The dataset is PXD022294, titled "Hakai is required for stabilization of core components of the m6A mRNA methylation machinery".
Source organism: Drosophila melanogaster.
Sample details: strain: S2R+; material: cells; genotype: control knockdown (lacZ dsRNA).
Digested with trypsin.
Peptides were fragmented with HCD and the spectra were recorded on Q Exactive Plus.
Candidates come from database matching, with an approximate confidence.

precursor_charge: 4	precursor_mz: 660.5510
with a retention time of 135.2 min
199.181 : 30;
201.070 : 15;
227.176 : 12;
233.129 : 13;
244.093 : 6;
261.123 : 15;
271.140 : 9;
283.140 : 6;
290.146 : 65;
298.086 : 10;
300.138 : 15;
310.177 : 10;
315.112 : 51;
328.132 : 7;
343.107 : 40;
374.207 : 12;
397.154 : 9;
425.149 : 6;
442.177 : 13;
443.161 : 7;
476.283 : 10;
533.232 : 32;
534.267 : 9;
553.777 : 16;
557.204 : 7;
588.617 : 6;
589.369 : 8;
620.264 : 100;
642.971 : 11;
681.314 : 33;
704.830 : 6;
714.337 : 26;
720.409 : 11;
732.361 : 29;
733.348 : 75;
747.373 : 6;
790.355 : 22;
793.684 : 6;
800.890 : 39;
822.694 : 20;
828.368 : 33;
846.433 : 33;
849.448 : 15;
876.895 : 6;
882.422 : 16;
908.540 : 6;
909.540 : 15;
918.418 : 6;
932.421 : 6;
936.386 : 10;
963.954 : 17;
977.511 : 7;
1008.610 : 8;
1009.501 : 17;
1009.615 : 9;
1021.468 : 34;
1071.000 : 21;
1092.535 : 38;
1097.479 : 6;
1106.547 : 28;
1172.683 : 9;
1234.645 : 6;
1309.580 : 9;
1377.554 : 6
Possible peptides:
1. GVNC[Nethylmaleimide]VDYYHGGDKPYLISGADDR, probability 0.99
Elemental formula: C115H167N31O39S; Calculated monoisotopic mass: 2638.1758 Da; Intensity explained: 76%; Bonds covered: 16 of 22; Protein match: Coatomer subunit beta' (beta'COP, O62621); Residues: 187-209; Precursor neutral mass: 2638.175 Da; Residues whose order the peaks leave open: G1-V2, G10-D12, G19-D21, D22-R23
Annotation:
199.181 : 30 "int. LI-CO";
201.070 : 15 "n/a";
227.176 : 12 "int. LI";
233.129 : 13 "int. PY-CO";
244.093 : 6 "int. GAD";
261.123 : 15 "int. PY";
271.140 : 9 "b3+";
283.140 : 6 "n/a";
290.146 : 65 "y2+";
298.086 : 10 "n/a";
300.138 : 15 "int. C[Nethylmaleimide]V-CO";
310.177 : 10 "n/a";
315.112 : 51 "int. NC[Nethylmaleimide]-CO";
328.132 : 7 "int. C[Nethylmaleimide]V";
343.107 : 40 "int. NC[Nethylmaleimide]";
374.207 : 12 "int. PYL";
397.154 : 9 "n/a";
425.149 : 6 "n/a";
442.177 : 13 "int. VNC[Nethylmaleimide]";
443.161 : 7 "int. C[Nethylmaleimide]VD";
476.283 : 10 "n/a";
533.232 : 32 "y5+";
534.267 : 9 "y15+++";
553.777 : 16 "y10++";
557.204 : 7 "int. NC[Nethylmaleimide]VD";
588.617 : 6 "y16+++";
589.369 : 8 "n/a";
620.264 : 100 "y6+";
642.971 : 11 "y17+++";
681.314 : 33 "y18+++";
704.830 : 6 "n/a";
714.337 : 26 "y19+++";
720.409 : 11 "n/a";
732.361 : 29 "y14++";
733.348 : 75 "y7+";
747.373 : 6 "n/a";
790.355 : 22 "y20+++";
793.684 : 6 "n/a";
800.890 : 39 "y15++";
822.694 : 20 "n/a";
828.368 : 33 "y21+++";
846.433 : 33 "y8+";
849.448 : 15 "n/a";
876.895 : 6 "n/a";
882.422 : 16 "y16++";
908.540 : 6 "n/a";
909.540 : 15 "n/a";
918.418 : 6 "n/a";
932.421 : 6 "n/a";
936.386 : 10 "n/a";
963.954 : 17 "y17++";
977.511 : 7 "n/a";
1008.610 : 8 "n/a";
1009.501 : 17 "y9+";
1009.615 : 9 "n/a";
1021.468 : 34 "y18++";
1071.000 : 21 "y19++";
1092.535 : 38 "n/a";
1097.479 : 6 "n/a";
1106.547 : 28 "y10+";
1172.683 : 9 "n/a";
1234.645 : 6 "y11+";
1309.580 : 9 "n/a";
1377.554 : 6 "n/a"